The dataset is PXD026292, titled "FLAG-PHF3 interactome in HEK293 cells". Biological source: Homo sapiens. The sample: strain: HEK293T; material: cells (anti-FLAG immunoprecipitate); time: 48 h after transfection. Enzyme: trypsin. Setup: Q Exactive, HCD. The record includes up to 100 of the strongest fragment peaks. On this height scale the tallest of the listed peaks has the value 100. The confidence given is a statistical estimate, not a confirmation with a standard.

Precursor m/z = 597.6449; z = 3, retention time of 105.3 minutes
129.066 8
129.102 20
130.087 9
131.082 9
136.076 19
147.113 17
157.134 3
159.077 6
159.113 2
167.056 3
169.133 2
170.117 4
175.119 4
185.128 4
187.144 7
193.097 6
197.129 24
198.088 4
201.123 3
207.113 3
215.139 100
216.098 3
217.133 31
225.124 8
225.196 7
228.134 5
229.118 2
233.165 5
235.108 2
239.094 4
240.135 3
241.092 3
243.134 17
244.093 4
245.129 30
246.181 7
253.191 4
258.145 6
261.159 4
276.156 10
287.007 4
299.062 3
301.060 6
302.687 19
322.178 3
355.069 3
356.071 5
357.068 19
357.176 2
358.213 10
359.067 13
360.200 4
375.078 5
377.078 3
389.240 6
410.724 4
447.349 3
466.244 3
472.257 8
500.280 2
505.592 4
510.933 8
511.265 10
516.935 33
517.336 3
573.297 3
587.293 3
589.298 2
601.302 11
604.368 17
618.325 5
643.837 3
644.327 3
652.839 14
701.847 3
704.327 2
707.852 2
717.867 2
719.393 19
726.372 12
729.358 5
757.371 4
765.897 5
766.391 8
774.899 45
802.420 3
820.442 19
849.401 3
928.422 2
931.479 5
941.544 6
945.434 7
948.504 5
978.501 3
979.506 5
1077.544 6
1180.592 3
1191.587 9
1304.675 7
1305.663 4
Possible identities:
1) EIPFLNEQTN[Deamidated]SKIEK | 99%
Formula: C79H127N19O28
Theoretical neutral mass: 1789.9098 Da
Matched intensity: 66%
Bond coverage: 13 of 14
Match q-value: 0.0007
Protein match: PHD finger protein 3 (PHF3, Q92576)
Species: Homo sapiens
Neutral mass: 1789.913 Da
Order not fixed by the main ion series: E1-I2
Peak assignments:
y1	147.113
y2	276.156
y3	389.240
y4	517.336
y5	604.368
y5++	302.687
y6	719.393
y6++	360.200
y7	820.442
y7++	410.724
y8	948.504
y9	1077.544
y10	1191.587
y11	1304.675
y11++	652.839
y12++	726.372
y13++	774.899
y13+++	516.935
b2	243.134
b12++	701.847
y1-H2O	129.102
y1-NH3	130.087
y2-H2O	258.145
y8-NH3	931.479
y8-NH3++	466.244
y10-H2O++	587.293
y11-H2O++	643.837
y11-NH3++	644.327
y13-H2O++	765.897
y13-NH3++	766.391
b2-H2O	225.124
b3-H2O	322.178
a2	215.139
internal NE-CO	216.098
internal PF-CO	217.133
internal LN	228.134
internal FL-CO	233.165
internal NE	244.093
internal PF	245.129
internal FL	261.159
internal LNE	357.176
internal IPF	358.213
internal PFLN	472.257
internal PFLNE	601.302
internal PFLNEQ	729.358